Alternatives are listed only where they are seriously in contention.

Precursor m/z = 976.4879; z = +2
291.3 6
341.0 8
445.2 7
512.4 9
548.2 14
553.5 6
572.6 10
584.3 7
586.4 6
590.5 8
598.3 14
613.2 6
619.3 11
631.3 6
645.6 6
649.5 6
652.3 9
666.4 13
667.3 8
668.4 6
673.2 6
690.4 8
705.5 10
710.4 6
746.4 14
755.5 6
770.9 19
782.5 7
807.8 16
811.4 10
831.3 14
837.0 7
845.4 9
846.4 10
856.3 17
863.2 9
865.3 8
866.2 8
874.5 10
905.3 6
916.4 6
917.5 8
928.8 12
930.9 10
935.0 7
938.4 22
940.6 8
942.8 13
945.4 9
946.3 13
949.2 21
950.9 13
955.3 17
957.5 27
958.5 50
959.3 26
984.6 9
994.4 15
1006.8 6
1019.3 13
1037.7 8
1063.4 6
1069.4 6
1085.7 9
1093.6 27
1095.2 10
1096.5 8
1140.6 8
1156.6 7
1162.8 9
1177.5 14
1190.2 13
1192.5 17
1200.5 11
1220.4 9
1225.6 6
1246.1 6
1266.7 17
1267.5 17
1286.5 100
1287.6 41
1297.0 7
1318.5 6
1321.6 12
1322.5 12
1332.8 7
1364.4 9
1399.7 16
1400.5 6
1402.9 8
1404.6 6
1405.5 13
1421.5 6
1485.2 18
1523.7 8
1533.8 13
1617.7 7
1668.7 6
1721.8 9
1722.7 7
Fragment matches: {"291.3": "y3", "548.2": "y5", "619.3": "y6", "865.3": "y8", "994.4": "y9", "1093.6": "y10", "1192.5": "y11", "1321.6": "y12", "631.3": "b6", "958.5": "b9", "1404.6": "b13", "1533.8": "b14", "613.2": "b6-H2O", "940.6": "b9-H2O", "1069.4": "b10-H2O", "959.3": "b9 iso1", "1322.5": "y12 iso1"}
Proposed sequence: ALGLLYEVVEDMAEQSGK, 0.99
Modified residues: none
Formula: C85H138N20O30S
Monoisotopic mass: 1950.9608 Da
Matched intensity: 20%
Bonds covered: 9 of 17
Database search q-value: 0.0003
Protein: Geranylgeranyl diphosphate synthase (KP509_25G036500, A0A8T2RQR9)
Location: 261-278
Neutral mass: 1950.961 Da
Order not fixed by the main ion series: A1-Y6, D11-M12, S16-K18

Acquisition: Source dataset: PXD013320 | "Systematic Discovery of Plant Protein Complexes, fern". The biological source of the sample is Ceratopteris richardii. Sample details: run type: fraction series; material: frond extract; extract: native extract, size exclusion chromatography. Digested with trypsin. What were the spectra measured on? Orbitrap Fusion. Low-resolution MS/MS; allow 0.5 m/z on fragment masses.